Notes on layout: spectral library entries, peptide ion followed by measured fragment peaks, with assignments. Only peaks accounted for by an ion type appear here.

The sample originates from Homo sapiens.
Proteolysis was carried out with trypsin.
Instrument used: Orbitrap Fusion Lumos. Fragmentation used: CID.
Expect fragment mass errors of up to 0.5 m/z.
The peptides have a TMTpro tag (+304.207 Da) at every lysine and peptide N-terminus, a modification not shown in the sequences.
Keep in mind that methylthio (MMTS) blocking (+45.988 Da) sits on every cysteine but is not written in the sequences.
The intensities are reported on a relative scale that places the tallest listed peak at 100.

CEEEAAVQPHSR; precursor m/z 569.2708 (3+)
248.70   8 = y4^2+
262.12   6 = y2
362.32   9 = y6^2+
397.91   10 = y7^2+
399.19   5 = y3
421.28   31 = b4^2+
433.45   10 = y8^2+
454.21   4 = b1
456.78   89 = b5^2+
492.31   74 = b6^2+
496.22   100 = y4
497.26   24 = y4 isotope
541.81   21 = b7^2+
563.23   20 = prec-H2O^3+
583.27   8 = b2
607.24   8 = y5-NH3
624.31   52 = y5
625.33   12 = y5 isotope
694.27   2 = b3-H2O
712.28   12 = b3
713.29   4 = b3 isotope
723.29   38 = y6 or b10^2+
766.52   5 = b11^2+
794.41   12 = y7
795.38   6 = y7 isotope
823.25   2 = b4-H2O
841.34   26 = b4
842.34   6 = b4 isotope
865.40   4 = y8
912.34   16 = b5
913.34   7 = b5 isotope
983.36   36 = b6
984.38   12 = b6 isotope
1082.41   7 = b7
1083.47   2 = b7 isotope
1210.53   4 = b8
1211.46   3 = b8 isotope
ID confidence: near certain, 99%

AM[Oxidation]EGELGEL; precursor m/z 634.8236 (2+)
243.19   10 = y2-H2O
261.09   7 = y2
300.17   27 = y3-H2O
318.15   14 = y3
431.26   33 = y4
523.26   12 = b2
560.30   16 = y5
617.18   17 = y6
618.24   6 = y6 isotope
625.81   71 = prec-H2O^2+
652.30   6 = b3
709.36   5 = b4
746.40   5 = y7
838.36   100 = b5
839.42   6 = b5 isotope
951.43   83 = b6
952.50   4 = b6 isotope
1008.45   24 = b7
ID confidence: near certain, 99%

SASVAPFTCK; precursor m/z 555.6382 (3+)
351.14   5 = y3^2+
360.75   7 = b5^2+
409.28   10 = b6^2+
451.35   21 = y1
452.41   2 = y1 isotope
464.35   18 = y5-H2O^2+
473.37   100 = y5^2+
482.83   17 = b7^2+
508.89   10 = y6^2+
524.42   6 = b8-H2O^2+
533.40   47 = b8^2+
549.65   38 = prec-H2O^3+
598.93   31 = b9-H2O^2+
600.32   30 = y2
601.30   4 = y2 isotope
649.33   7 = b4
650.42   1 = b4 isotope
701.35   10 = y3
702.34   3 = y3 isotope
720.39   61 = b5
721.35   13 = b5 isotope
945.45   5 = y5
946.38   2 = y5 isotope
964.44   2 = b7
965.47   1 = b7 isotope
ID confidence: near certain, 99%